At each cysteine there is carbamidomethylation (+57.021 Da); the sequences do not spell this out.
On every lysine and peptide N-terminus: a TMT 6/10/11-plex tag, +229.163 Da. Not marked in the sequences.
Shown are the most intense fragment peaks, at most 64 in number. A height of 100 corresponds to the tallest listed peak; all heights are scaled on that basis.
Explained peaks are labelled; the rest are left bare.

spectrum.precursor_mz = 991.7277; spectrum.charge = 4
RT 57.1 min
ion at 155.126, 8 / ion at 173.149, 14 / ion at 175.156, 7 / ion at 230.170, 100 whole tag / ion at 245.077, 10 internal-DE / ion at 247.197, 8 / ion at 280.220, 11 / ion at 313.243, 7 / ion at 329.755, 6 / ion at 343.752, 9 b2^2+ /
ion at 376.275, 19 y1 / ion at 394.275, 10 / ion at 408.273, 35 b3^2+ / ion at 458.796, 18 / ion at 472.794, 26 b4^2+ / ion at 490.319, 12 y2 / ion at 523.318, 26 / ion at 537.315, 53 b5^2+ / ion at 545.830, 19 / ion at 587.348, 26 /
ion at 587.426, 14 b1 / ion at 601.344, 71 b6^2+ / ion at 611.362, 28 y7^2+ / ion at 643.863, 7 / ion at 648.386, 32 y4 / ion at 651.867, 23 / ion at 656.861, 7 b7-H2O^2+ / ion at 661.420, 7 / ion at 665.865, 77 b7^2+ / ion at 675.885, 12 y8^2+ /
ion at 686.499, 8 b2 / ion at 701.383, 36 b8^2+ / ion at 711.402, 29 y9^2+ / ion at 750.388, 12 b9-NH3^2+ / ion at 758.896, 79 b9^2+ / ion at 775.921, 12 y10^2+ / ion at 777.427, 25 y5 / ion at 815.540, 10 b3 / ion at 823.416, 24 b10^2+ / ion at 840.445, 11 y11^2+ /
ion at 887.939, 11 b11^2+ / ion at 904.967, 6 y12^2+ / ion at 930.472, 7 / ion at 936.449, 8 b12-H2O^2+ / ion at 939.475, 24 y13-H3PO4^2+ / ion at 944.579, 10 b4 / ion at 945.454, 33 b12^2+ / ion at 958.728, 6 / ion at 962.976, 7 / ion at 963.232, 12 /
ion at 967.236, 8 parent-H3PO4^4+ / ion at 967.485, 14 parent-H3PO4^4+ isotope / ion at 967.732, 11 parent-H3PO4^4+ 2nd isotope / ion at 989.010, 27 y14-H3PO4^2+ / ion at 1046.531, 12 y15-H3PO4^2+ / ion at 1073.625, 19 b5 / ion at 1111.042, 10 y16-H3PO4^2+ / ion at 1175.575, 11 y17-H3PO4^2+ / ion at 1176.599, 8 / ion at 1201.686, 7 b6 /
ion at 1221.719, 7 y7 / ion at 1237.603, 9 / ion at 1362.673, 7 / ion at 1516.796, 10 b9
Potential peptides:
1. KVEEEQEADEEDVS(ph)EEEAESKEGTNK - near certain
Modified residues: phosphorylation on S14
Chemical formula: C150[13C]16H268N35[15N]4O69P
Calculated monoisotopic mass: 3962.8817 Da
Precursor mass error: +0.0 ppm
Explained intensity: 79%
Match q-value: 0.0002
From protein: Thioredoxin-related transmembrane protein 1 (TMX1, Q9H3N1)
Protein positions: 234-259
Precursor neutral mass: 3962.882 Da
Order taken from the database: V13-S14, S20-K21, G23-T24

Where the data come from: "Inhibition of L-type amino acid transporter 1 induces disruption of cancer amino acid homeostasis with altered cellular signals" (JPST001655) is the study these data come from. Sampled organism(s): Homo sapiens. Experimental condition: material: biliary tract cancer cells; strain: KKU-100; time: 15 min; extract: Fe(III)-IMAC phosphopeptide enrichment. Proteolysis was carried out with trypsin. The data come from Q Exactive.